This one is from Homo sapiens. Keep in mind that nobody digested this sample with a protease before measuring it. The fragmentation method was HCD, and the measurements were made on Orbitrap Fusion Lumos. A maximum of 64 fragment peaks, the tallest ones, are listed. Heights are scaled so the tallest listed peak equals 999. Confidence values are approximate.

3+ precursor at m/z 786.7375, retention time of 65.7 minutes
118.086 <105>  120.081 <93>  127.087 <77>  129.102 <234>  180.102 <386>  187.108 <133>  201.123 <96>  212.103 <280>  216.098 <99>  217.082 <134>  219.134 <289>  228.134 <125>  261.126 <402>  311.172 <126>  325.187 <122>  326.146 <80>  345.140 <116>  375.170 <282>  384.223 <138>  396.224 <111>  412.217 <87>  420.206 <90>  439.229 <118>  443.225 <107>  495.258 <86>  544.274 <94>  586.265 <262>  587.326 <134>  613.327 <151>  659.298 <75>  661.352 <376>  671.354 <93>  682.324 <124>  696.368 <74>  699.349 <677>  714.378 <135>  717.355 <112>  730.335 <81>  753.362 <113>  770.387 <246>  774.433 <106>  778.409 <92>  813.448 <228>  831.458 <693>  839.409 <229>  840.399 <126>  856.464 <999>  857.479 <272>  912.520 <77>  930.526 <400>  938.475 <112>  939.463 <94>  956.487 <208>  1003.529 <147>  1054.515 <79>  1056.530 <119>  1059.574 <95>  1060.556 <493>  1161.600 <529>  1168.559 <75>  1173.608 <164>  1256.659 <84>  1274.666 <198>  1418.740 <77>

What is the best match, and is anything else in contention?
LM(+15.99)NPNIASVQTNEVGLKQADTV
Reliability: confident, 99%

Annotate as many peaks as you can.
118.086 [y1+]; 219.134 [y2+]; 661.352 [y6+]; 774.433 [y7+]; 831.458 [y8+]; 930.526 [y9+]; 1059.574 [y10+]; 1173.608 [y11+]; 1274.666 [y12+]; 261.126 [b2+]; 375.170 [b3+]; 586.265 [b5+]; 699.349 [b6+]; 770.387 [b7+]; 956.487 [b9+]; 201.123 [y2-H2O+]; 813.448 [y8-H2O+]; 912.520 [y9-H2O+]; 311.172 [b3-CH4SO+]; 682.324 [b6-NH3+]; 753.362 [b7-NH3+]; 839.409 [b8-H2O+]; 840.399 [b8-NH3+]; 938.475 [b9-H2O+]; 939.463 [b9-NH3+]; 1168.559 [b11-NH3+]; 671.354 [a6+]; 187.108 [internal-SV]; 212.103 [internal-NP]; 216.098 [internal-TN]; 217.082 [internal-DT]; 228.134 [internal-NI]; 325.187 [internal-PNI]; 326.146 [internal-NPN]; 345.140 [internal-TNE]; 396.224 [internal-PNIA]; 439.229 [internal-NPNI]; 443.225 [internal-VQTN]

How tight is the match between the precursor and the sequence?
theoretical_mz=786.7372; error=+0.4 ppm.

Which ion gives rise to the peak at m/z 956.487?
m/z 956.487 represents b9+, namely the first 9 residues (LMNPNIASV), charge 1+.

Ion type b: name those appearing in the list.
b2, b3, b5, b6, b7 and b9.